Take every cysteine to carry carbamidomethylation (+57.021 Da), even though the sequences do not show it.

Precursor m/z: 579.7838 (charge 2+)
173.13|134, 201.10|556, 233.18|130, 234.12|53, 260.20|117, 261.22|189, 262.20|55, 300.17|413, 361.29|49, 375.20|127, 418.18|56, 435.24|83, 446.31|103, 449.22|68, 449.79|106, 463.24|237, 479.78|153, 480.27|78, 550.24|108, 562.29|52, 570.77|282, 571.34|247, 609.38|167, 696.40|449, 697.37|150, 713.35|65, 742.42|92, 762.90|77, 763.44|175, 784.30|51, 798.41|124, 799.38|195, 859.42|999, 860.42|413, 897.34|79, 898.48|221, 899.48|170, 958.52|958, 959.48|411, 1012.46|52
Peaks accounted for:
- a2, 173.13
- b2, 201.10
- y2, 260.20
- b3, 300.17
- y3, 375.20
- a4, 435.24
- y4, 446.31
- b4, 463.24
- y8^2, 479.78
- b5, 550.24
- precursor-18^2, 570.77
- y5, 609.38
- y6, 696.40
- y6 iso1, 697.37
- b6, 713.35
- b7, 784.30
- y7, 859.42
- y7 iso1, 860.42
- y8, 958.52
- y8 iso1, 959.48
- b9, 1012.46
Peptide: AEVYSYADLK, 99%
Elemental formula: C53H79N11O18
Theoretical neutral mass: 1157.5605 Da
Share of listed intensity explained: 73%
Bond coverage: 8 of 9
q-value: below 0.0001
Species: Prymnesium parvum
Precursor neutral mass: 1157.553 Da

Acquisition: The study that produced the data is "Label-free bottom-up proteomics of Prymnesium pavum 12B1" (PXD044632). The analysed material came from Prymnesium parvum. Conditions of this sample: strain: 12B1; material: lyophilized cell pellet; extract: tryptic peptides (urea/SDS lysate). Digested with trypsin. MS2 spectra: CID, acquired on Orbitrap Fusion. Fragment masses are of low resolution, good to about 0.5 m/z.